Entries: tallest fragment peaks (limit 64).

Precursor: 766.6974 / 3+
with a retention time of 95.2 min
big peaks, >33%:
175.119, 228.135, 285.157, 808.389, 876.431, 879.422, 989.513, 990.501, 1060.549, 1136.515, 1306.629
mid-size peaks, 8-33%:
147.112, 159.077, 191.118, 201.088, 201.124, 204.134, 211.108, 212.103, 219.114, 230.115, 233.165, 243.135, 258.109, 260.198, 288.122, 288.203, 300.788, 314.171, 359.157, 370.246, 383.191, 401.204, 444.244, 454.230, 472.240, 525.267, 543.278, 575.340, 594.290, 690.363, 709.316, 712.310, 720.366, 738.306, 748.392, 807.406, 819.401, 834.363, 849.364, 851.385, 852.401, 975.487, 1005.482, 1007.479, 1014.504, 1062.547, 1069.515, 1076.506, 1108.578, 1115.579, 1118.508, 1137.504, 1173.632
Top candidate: KIELFHYQDGAFHMQYDR
Estimated probability: 0.60
Measured neutral mass: 2297.070 Da
Interpreted peaks: 175.119 [y1], 712.310 [y5], 834.363 [y13++], 849.364 [y6], 1076.506 [y17-H2O++]
Another precursor seems to contribute: AADHVEDLPGALSTLSDLHAHK, 3+, precursor 766.39. Ions: 147.112 [y1], 258.109 [b3], 738.306 [b7], 807.406 [y7], 851.385 [b8], 1108.578 [y10]

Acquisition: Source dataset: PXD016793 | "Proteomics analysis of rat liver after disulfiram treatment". The sample was sourced from Rattus norvegicus. The study asks how long-term dietary disulfiram changes the liver proteome in relation to its anti-obesity effects. Male Sprague-Dawley rats were fed standard diet alone or supplemented with a low or high dose of disulfiram for 12 weeks (8 per group). Livers were analysed by label-free proteomics. The sample: strain: Sprague-Dawley; material: liver; treatment: none (standard diet alone); dose: 0 mg/kg body weight; medium: standard diet; time: 12 weeks. The digesting enzyme was trypsin. MS/MS on Q Exactive, fragmentation by HCD.